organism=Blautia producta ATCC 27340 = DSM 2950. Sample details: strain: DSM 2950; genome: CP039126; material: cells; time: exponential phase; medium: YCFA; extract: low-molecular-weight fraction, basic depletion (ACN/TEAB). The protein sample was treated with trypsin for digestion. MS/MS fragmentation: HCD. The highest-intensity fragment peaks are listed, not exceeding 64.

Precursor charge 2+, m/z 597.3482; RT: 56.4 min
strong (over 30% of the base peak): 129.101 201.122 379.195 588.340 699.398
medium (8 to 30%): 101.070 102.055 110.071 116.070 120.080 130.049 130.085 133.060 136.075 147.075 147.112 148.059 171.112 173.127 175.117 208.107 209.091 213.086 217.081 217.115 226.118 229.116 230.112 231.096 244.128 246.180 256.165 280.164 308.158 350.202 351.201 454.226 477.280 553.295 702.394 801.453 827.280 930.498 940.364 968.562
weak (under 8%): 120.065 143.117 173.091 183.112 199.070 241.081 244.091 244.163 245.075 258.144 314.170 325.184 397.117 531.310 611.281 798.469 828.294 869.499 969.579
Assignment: QPVAVPAGVEVK (99%)
Mods: none
Molecular formula: C54H92N14O16
Error: +0.2 ppm
Intensity explained: 59%
Bonds covered: 7 of 11
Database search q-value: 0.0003
Species: Blautia producta
Observed mass: 1192.682 Da
Order not shown by the fragments: Q1-P2, P6-A7, G8-E10
Matched peaks:
y1 +K 147.112
y2 +V 246.180
y5 +GVE 531.310
y7 +PA 699.398
y7++ 350.202
y8 +V 798.469
y9 +A 869.499
y10 +V 968.562
b2 +QP 226.118
b3 +V 325.184
y1-H2O 129.101
y1-NH3 130.085
b2-H2O 208.107
b2-NH3 209.091
b3-NH3 308.158
b4-NH3 379.195
b5-H2O 477.280
b8-H2O 702.394
b9-H2O 801.453
b10-H2O 930.498
a1 101.070
prec-H2O++ 588.340
int VA-CO 143.117
int VA 171.112
int VE-CO 201.122
int VE 229.116
int PAGVE 454.226
int PAGVEV 553.295
imm. E 102.055